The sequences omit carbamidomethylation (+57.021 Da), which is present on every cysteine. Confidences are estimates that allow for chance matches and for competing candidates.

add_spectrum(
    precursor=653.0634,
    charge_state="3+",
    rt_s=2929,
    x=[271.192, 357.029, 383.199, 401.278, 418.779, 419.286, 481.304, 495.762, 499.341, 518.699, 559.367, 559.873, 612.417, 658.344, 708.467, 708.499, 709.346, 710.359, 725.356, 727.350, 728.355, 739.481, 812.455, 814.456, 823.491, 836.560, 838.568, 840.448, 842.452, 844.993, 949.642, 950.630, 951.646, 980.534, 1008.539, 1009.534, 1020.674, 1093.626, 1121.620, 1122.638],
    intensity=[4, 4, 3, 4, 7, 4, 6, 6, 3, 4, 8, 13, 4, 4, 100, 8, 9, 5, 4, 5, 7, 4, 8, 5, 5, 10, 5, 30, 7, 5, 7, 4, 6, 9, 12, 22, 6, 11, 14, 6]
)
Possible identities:
* LRPESGSLPALKPLPLLR, probability 0.90
Formula: C90H157N25O23
Theoretical neutral mass: 1956.1884 Da
Share of listed intensity explained: 65%
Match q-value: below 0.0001
Measured neutral mass: 1956.168 Da
Termini: one end was not made by the enzyme
Marked peaks: 383.20 = int. RPE | 401.28 = y(3) | 418.78 = y(7)²⁺ | 481.30 = y(4)-NH3 | 495.76 = b(10)-H2O²⁺ | 559.37 = y(10)²⁺ | 708.47 = y(6) | 709.35 = b(7)-H2O | 812.46 = a(8) | 836.56 = y(7) | 840.45 = b(8) | 949.64 = y(8) | 980.53 = a(10) | 1008.54 = b(10) | 1020.67 = y(9) | 1093.63 = a(11) | 1121.62 = b(11)

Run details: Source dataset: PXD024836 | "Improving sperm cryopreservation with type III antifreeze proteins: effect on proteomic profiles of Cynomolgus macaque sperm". Recorded for this sample: organism: Macaca fascicularis; material: sperm. For digestion, trypsin was used. The peptides were measured on timsTOF Pro.